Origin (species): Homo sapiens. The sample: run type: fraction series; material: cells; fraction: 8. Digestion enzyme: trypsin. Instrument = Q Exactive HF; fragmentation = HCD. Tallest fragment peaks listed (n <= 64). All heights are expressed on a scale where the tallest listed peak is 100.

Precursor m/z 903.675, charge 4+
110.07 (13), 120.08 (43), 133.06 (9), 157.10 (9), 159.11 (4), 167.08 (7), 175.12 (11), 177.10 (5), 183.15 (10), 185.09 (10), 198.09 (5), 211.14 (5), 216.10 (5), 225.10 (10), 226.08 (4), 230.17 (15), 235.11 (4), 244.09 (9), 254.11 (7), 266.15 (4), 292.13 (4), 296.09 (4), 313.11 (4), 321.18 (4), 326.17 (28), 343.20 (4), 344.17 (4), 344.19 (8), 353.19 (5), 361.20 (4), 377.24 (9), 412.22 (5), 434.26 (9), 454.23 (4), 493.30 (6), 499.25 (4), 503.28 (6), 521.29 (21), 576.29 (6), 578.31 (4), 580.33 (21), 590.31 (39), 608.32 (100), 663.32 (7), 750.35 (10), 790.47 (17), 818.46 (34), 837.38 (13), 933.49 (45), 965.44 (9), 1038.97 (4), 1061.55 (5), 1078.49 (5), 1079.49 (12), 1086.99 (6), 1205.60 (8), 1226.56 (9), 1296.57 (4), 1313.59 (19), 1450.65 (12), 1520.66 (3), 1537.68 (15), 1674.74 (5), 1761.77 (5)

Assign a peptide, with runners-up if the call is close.
(tmt)-FGSSPLDQSGFSPSVQSHSHSFNQSSSSQWR - 0.99

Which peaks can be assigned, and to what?
110.07: Imm-H; 120.08: Imm-F; 157.10: internal-SP-CO; 167.08: internal-SP-H2O; 175.12: y1; 183.15: internal-PL-CO; 185.09: internal-SP; 198.09: internal-QS-H2O; 211.14: internal-PL; 216.10: internal-QS; 225.10: internal-SH; 230.17: cleaved tag; 235.11: internal-FS; 244.09: internal-DQ; 292.13: internal-SGF; 326.17: internal-PLD; 344.17: y2-NH3; 361.20: y2; 377.24: b1; 412.22: internal-PSVQ; 434.26: b2; 454.23: internal-PLDQ; 493.30: a3; 499.25: internal-PSVQS; 503.28: b3-H2O; 521.29: b3; 576.29: y4; 580.33: a4; 590.31: b4-H2O; 608.32: b4; 663.32: y5; 750.35: y6; 790.47: a6; 818.46: b6; 837.38: y7; 933.49: b7; 965.44: y8; 1061.55: b8; 1078.49: y19-NH3²⁺; 1079.49: y9; 1086.99: y19²⁺; 1205.60: b10; 1226.56: y10; 1296.57: y11-NH3; 1313.59: y11; 1450.65: y12; 1520.66: y13-NH3; 1537.68: y13; 1674.74: y14; 1761.77: y15

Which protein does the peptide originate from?
RNA-binding protein 7 (RBM7, Q9Y580), residues 160 to 190.

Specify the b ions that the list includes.
b1, b2, b3, b4, b6, b7, b8 and b10.

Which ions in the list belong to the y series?
y1, y2, y4, y5, y6, y7, y8, y9, y10, y11, y12, y13, y14, y15 and y19.

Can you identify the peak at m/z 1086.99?
m/z 1086.99 = y19²⁺; the last 19 residues (PSVQSHSHSFNQSSSSQWR), charge 2+.